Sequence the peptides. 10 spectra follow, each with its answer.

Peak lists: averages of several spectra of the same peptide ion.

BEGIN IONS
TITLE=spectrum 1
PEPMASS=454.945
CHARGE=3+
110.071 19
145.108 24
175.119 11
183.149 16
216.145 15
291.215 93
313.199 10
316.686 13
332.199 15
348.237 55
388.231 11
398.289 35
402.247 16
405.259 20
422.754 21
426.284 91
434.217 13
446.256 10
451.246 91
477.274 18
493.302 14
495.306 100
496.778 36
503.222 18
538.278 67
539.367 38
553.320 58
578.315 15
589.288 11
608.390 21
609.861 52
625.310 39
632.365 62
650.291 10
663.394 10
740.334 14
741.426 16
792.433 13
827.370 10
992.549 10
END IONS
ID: (+144.10)-IITVEESK(+144.10)R
Estimated confidence: probable
Ions assigned: 145.108 cleaved tag, 175.119 y(1), 332.199 y(4)^2+, 446.256 y(6)^2+, 496.778 y(7)^2+, 553.320 y(8)^2+, 663.394 y(4), 792.433 y(5), 992.549 y(7)

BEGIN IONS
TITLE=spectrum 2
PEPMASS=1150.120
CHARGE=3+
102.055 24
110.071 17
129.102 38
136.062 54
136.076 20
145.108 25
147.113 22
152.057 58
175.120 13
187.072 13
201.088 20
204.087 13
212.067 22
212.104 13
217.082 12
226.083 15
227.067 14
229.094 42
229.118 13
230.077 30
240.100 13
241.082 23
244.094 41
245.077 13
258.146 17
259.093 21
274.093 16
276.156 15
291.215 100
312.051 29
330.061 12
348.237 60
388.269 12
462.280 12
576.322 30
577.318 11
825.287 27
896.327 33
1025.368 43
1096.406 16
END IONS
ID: (+144.10)-M(+15.99)C(+57.02)DEEAEAEENVEMDGEEDNDDGVNNGK(+144.10)
Estimated confidence: probable
Ions assigned: 102.055 Imm-E, 145.108 cleaved tag, 291.215 y(1), 348.237 y(2), 462.280 y(3), 576.322 y(4), 577.318 y(4) 13C, 825.287 b(5), 896.327 b(6), 1025.368 b(7), 1096.406 b(8)

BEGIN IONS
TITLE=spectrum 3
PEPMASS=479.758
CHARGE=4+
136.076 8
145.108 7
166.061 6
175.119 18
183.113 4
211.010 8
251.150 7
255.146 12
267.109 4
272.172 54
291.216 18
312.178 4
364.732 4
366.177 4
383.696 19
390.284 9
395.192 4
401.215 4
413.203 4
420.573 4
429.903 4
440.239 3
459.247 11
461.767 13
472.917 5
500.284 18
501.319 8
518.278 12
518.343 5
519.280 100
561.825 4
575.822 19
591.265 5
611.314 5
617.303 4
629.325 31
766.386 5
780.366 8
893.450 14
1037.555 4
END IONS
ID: (+144.10)-LYNK(+144.10)DDIHEVEPR
Estimated confidence: confident
Ions assigned: 136.076 Imm-Y, 145.108 cleaved tag, 175.119 y(1), 251.150 int IH, 255.146 y(2)-NH3, 267.109 int HE, 272.172 y(2), 366.177 int DIH, 383.696 y(6)^2+, 401.215 y(3), 429.903 b(8)^3+, 440.239 y(7)^2+, 461.767 b(5)^2+, 472.917 b(9)^3+, 500.284 y(4), 518.278 b(3)-NH3, 519.280 b(6)^2+, 575.822 b(7)^2+, 611.314 y(5)-H2O, 617.303 int NK(+144.10)DD, 629.325 y(5), 766.386 y(6), 1037.555 b(6)

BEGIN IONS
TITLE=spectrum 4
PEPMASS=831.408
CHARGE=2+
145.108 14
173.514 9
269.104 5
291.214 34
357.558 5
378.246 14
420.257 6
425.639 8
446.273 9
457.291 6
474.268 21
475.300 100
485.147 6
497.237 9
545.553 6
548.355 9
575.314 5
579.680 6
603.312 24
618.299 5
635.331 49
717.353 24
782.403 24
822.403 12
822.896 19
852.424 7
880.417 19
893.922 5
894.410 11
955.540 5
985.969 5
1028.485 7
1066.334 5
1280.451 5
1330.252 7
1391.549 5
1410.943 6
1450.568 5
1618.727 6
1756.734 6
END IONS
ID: (+144.10)-ISEENYFC(+57.02)PSK(+144.10)
Estimated confidence: confident
Ions assigned: 145.108 cleaved tag, 291.214 y(1), 378.246 y(2), 446.273 a(3), 457.291 y(3)-H2O, 474.268 b(3), 475.300 y(3), 575.314 a(4), 603.312 b(4), 618.299 y(4)-NH3, 635.331 y(4), 717.353 b(5), 782.403 y(5), 822.403 precursor-H2O^2+, 822.896 precursor-NH3^2+, 852.424 a(6), 880.417 b(6)

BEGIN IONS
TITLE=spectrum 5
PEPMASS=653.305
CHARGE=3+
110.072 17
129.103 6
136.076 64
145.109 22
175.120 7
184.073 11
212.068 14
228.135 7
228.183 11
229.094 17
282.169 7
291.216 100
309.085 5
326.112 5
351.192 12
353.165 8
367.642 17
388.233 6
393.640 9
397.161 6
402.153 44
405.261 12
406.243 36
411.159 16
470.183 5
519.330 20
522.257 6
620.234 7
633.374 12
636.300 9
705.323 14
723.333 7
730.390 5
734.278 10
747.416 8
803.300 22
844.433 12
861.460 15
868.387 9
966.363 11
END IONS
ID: (+144.10)-HS(+79.97)GNNSYINNNLDK(+144.10)
Estimated confidence: confident
Ions assigned: 110.072 Imm-H, 136.076 Imm-Y, 145.109 cleaved tag, 228.135 int IN, 229.094 int NN, 282.169 b(1), 291.216 y(1), 351.192 b(2)-H3PO4, 367.642 b(5)^2+, 388.233 y(2)-H2O, 402.153 b(6)-H2O^2+, 406.243 y(2), 411.159 b(6)^2+, 519.330 y(3), 522.257 b(4)-H3PO4, 620.234 b(4), 633.374 y(4), 636.300 b(5)-H3PO4, 723.333 b(6)-H3PO4, 730.390 y(5)-NH3, 734.278 b(5), 747.416 y(5), 803.300 b(6)-H2O, 844.433 y(6)-NH3, 861.460 y(6), 966.363 b(7)-H2O

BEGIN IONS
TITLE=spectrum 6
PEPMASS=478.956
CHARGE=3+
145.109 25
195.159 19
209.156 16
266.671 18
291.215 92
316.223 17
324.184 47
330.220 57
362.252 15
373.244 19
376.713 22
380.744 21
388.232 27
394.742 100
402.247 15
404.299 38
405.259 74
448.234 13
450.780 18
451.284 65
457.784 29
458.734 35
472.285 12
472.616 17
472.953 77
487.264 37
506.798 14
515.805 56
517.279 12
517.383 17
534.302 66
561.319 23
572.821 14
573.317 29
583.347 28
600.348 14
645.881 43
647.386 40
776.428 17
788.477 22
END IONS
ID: (+144.10)-K(+144.10)IEELENK(+144.10)
Estimated confidence: confident
Ions assigned: 145.109 cleaved tag, 209.156 b(1)^2+, 291.215 y(1), 330.220 b(3)^2+, 388.232 y(2)-NH3, 394.742 b(4)^2+, 405.259 y(2), 451.284 b(5)^2+, 472.953 precursor-H2O^3+, 506.798 b(6)-H2O^2+, 515.805 b(6)^2+, 517.279 y(3)-NH3, 534.302 y(3), 572.821 b(7)^2+, 647.386 y(4), 776.428 y(5), 788.477 b(4)

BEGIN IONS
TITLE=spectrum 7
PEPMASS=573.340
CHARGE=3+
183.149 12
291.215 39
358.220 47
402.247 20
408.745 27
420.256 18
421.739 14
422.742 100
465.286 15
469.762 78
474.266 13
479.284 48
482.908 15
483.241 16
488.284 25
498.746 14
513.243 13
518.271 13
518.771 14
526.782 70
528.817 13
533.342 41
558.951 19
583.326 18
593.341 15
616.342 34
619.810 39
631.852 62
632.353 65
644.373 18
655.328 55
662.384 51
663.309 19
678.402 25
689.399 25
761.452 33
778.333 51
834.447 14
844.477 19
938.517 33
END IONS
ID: (+144.10)-K(+144.10)SPNEIVELEK(+144.10)
Estimated confidence: confident
Ions assigned: 291.215 y(1), 358.220 b(4)^2+, 402.247 y(2)-H2O, 420.256 y(2), 422.742 b(5)^2+, 479.284 b(6)^2+, 528.817 b(7)^2+, 533.342 y(3), 593.341 b(8)^2+, 644.373 y(4)-H2O, 662.384 y(4), 761.452 y(5), 844.477 b(5)

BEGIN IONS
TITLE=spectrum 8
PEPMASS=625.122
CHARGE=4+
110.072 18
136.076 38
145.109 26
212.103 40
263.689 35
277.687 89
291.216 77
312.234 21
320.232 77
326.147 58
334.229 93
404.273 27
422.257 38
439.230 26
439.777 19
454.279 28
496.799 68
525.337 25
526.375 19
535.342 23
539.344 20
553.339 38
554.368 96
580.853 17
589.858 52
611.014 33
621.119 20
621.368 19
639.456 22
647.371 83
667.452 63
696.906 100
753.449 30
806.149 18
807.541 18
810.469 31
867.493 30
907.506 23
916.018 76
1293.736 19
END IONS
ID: (+144.10)-K(+144.10)HIPNNLVDELEK(+144.10)LMK(+144.10)
Estimated confidence: confident
Ions assigned: 110.072 Imm-H, 145.109 cleaved tag, 212.103 int PN, 277.687 b(2)^2+, 291.216 y(1), 326.147 int PNN, 334.229 b(3)^2+, 404.273 y(4)^2+, 422.257 y(2), 439.230 int IPNN, 439.777 b(5)^2+, 496.799 b(6)^2+, 525.337 y(6)^2+, 526.375 a(2), 535.342 y(3), 553.339 b(7)^2+, 554.368 b(2), 580.853 y(7)-H2O^2+, 589.858 y(7)^2+, 611.014 y(13)^3+, 639.456 a(3), 647.371 y(8)^2+, 667.452 b(3), 696.906 y(9)^2+, 753.449 y(10)^2+, 807.541 y(4), 810.469 y(11)^2+, 867.493 y(12)^2+, 907.506 y(13)-NH3^2+, 916.018 y(13)^2+, 1293.736 y(8)

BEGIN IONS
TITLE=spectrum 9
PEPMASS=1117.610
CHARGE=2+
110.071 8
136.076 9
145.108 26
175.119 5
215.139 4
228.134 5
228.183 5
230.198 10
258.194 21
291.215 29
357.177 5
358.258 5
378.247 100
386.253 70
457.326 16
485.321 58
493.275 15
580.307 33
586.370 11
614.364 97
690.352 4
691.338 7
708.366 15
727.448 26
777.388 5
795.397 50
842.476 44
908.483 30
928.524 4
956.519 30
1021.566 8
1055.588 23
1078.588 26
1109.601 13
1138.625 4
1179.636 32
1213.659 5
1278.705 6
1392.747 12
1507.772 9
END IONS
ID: (+144.10)-LQVELDNVTGLLSQSDSK(+144.10)
Estimated confidence: confident
Ions assigned: 145.108 cleaved tag, 228.134 int QV, 230.198 a(1), 258.194 b(1), 291.215 y(1), 357.177 int QVE, 358.258 a(2), 378.247 y(2), 386.253 b(2), 457.326 a(3), 485.321 b(3), 493.275 y(3), 580.307 y(4), 586.370 a(4), 614.364 b(4), 690.352 y(5)-H2O, 691.338 y(5)-NH3, 708.366 y(5), 727.448 b(5), 777.388 y(6)-H2O, 795.397 y(6), 842.476 b(6), 908.483 y(7), 928.524 a(7), 956.519 b(7), 1021.566 y(8), 1055.588 b(8), 1078.588 y(9), 1138.625 b(9)-H2O, 1179.636 y(10), 1213.659 b(10), 1278.705 y(11), 1392.747 y(12), 1507.772 y(13)

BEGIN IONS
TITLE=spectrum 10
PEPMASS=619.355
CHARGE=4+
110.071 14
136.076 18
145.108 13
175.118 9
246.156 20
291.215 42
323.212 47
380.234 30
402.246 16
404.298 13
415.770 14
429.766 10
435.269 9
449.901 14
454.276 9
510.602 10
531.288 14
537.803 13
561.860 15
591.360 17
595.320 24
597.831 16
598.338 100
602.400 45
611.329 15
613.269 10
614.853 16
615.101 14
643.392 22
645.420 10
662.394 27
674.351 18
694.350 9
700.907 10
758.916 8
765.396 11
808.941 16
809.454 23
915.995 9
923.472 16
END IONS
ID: (+144.10)-K(+144.10)IDNVTDDYTFK(+144.10)PTIK(+144.10)
Estimated confidence: confident
Ions assigned: 136.076 Imm-Y, 145.108 cleaved tag, 291.215 y(1), 323.212 b(3)^2+, 380.234 b(4)^2+, 404.298 y(2), 429.766 b(5)^2+, 537.803 b(7)^2+, 561.860 y(7)^2+, 595.320 b(8)^2+, 602.400 y(4), 614.853 precursor-H2O^4+, 615.101 precursor-NH3^4+, 643.392 y(8)^2+, 645.420 b(3), 700.907 y(9)^2+, 808.941 y(11)^2+, 809.454 y(11)^2+ 13C

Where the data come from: The specimen is from Plasmodium falciparum. The technique used to fragment the peptides was HCD.